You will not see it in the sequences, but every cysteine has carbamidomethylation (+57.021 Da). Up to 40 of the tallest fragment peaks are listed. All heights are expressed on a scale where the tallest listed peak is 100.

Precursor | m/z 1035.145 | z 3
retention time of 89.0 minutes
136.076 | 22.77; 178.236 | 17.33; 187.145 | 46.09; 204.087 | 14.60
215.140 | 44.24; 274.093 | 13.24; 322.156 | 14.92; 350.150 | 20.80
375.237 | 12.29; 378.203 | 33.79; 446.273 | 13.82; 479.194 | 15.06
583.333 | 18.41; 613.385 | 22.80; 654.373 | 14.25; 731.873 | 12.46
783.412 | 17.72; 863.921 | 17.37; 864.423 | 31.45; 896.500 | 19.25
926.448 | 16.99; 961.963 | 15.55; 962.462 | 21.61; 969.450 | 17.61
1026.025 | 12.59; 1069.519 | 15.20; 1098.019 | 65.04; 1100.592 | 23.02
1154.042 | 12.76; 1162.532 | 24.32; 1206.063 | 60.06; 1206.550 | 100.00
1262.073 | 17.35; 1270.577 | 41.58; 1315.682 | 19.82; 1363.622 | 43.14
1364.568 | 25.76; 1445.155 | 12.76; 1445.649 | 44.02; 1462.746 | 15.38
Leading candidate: TLYWESEGSQAEMEFSQGFLEAHASLR
Match probability: 99%
Other possibilities: none found
Formula: C137H199N35O46S | Explained intensity: 72% | Bonds covered: 18 of 26 | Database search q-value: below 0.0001 | Observed mass: 3102.413 Da | Residues the ladder does not order: T1-L2, S9-Q10, E12-E14, S16-Q17, G18-F19, S25-R27
Peaks accounted for: 375.237 (y3), 446.273 (y4), 583.333 (y5), 654.373 (y6), 783.412 (y7), 896.500 (y8), 1100.592 (y10), 1315.682 (y12), 1462.746 (y13), 731.873 (y13²⁺), 926.448 (y16²⁺), 961.963 (y17²⁺), 1069.519 (y19²⁺), 1098.019 (y20²⁺), 1162.532 (y21²⁺), 1206.063 (y22²⁺), 1270.577 (y23²⁺), 1363.622 (y24²⁺), 1445.155 (y25²⁺), 215.140 (b2), 378.203 (b3), 1154.042 (y21-NH3²⁺), 1262.073 (y23-NH3²⁺), 1364.568 (b12-NH3), 187.145 (a2), 322.156 (internal YW-CO), 350.150 (internal YW), 479.194 (internal YWE), 136.076 (immonium Y), 962.462 (y17²⁺ isotope)

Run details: Enzyme used for proteolysis: trypsin. Acquisition: HCD on Orbitrap Fusion Lumos.